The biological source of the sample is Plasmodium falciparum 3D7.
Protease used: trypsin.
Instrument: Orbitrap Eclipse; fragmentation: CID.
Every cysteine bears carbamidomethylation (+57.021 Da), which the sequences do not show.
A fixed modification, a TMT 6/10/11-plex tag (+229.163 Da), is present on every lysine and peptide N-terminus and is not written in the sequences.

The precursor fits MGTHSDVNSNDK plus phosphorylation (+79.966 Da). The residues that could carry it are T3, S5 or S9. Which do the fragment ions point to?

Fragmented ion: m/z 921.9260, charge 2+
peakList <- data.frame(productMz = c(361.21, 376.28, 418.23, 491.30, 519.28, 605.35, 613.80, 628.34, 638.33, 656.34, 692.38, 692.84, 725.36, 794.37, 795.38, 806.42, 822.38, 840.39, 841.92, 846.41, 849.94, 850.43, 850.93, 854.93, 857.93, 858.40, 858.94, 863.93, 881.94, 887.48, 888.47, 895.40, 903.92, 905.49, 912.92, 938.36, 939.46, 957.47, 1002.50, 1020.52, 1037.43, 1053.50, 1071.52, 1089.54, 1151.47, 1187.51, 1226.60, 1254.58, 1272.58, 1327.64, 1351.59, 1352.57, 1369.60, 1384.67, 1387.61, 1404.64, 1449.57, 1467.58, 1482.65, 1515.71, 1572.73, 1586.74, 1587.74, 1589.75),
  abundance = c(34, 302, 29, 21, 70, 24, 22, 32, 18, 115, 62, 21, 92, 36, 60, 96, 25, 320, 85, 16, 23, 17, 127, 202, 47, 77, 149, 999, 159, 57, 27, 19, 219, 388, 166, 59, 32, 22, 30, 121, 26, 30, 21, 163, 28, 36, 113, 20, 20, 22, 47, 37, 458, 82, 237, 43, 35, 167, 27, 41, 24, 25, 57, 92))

The site turns out to be S5: MGTHS[Phospho]DVNSNDK. The site that agrees with b3 at 519.28, b4 at 656.34 and y8 at 1187.51 is S5 and not T3. S5 fits y5 at 806.42, y6 at 905.49 and y7 at 1020.52; the alternative, S9, fails to.

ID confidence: secure
Fragment annotation: 1369.60 (b11-H3PO4), 905.49 (y6), 840.39 (b6-H3PO4), 376.28 (y1), 1467.58 (b11), 912.92 (precursor-H2O++), 1089.54 (y8-H3PO4), 1020.52 (y7), 656.34 (b4), 1226.60 (y9-H3PO4), 806.42 (y5), 725.36 (b5-H3PO4), 1384.67 (y11-H3PO4), 519.28 (b3), 692.38 (y4), 938.36 (b6), 887.48 (y6-H2O), 1187.51 (y8), 1449.57 (b11-H2O), 361.21 (b1), 939.46 (b7-H3PO4), 628.34 (a4), 1053.50 (b8-H3PO4), 1002.50 (y7-H2O), 418.23 (b2), 1151.47 (b8), 888.47 (y6-NH3), 1482.65 (y11), 1037.43 (b7), 605.35 (y3), 1327.64 (y10-H3PO4), 613.80 (y9-H3PO4++), 491.30 (y2), 692.84 (y11-H3PO4++), 1254.58 (b10-H3PO4), 638.33 (b4-H2O)